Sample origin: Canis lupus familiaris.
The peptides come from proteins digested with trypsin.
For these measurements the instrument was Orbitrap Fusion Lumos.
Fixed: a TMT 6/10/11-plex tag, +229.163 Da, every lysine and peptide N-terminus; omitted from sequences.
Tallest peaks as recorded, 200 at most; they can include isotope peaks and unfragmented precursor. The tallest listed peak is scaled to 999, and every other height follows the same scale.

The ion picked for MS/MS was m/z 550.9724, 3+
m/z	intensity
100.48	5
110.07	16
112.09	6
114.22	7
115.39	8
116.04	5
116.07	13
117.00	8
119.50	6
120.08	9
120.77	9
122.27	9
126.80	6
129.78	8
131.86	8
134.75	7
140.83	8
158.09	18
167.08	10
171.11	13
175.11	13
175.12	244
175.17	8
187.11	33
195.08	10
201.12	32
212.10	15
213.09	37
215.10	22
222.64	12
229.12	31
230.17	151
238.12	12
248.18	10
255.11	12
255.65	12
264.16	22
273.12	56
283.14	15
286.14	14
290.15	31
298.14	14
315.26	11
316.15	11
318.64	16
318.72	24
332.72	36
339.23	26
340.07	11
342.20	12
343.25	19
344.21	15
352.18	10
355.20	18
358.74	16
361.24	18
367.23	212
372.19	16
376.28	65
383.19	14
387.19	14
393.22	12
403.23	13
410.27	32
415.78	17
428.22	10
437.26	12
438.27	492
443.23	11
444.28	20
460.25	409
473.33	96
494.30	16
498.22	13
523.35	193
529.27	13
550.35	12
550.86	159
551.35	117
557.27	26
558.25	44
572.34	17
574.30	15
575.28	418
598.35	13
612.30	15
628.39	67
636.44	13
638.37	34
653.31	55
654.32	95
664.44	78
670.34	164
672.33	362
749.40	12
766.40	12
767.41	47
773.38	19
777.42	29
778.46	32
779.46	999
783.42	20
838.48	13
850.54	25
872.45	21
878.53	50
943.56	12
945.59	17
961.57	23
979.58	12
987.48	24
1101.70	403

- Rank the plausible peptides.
  HALLDVTPN[Deamidated]AVDR
Estimated confidence: 0.99

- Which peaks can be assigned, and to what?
  779.46 = b5, 438.27 = b2, 575.28 = y5, 460.25 = y4, 672.33 = y6, 175.12 = y1, 367.23 = b1, 523.35 = a3, 230.17 = cleaved tag, 654.32 = y6-18, 664.44 = b4, 273.12 = y2-17, 878.53 = b6, 558.25 = y5-17, 213.09 = internal PN[Deamidated], 332.72 = b4(2+), 187.11 = internal DV-28, 410.27 = a2, 201.12 = internal VT, 229.12 = internal LD, 290.15 = y2, 557.27 = y5-18, 339.23 = a1, 850.54 = a6, 987.48 = y9, 961.57 = b7-18, 215.10 = internal DV, 872.45 = y8, 773.38 = y7, 158.09 = y1-17, 110.07 = imm(H), 372.19 = y3-17, 387.19 = y7(2+), 298.14 = internal DVT-18, 383.19 = internal PN[Deamidated]AV, 286.14 = internal N[Deamidated]AV, 171.11 = internal AV, 636.44 = a4, 498.22 = internal PN[Deamidated]AVD, 979.58 = b7, 342.20 = internal LLD, 316.15 = internal DVT, 443.23 = y4-17, 428.22 = y8-17(2+), 112.09 = imm(R-17)

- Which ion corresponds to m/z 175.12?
  m/z 175.12 represents y1, namely the last residue (R), charge 1+.

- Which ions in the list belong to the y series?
  y1, y2, y4, y5, y6, y7, y8 and y9.

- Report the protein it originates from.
  Tight junction protein 1 (TJP1, O97758), residues 702 to 714.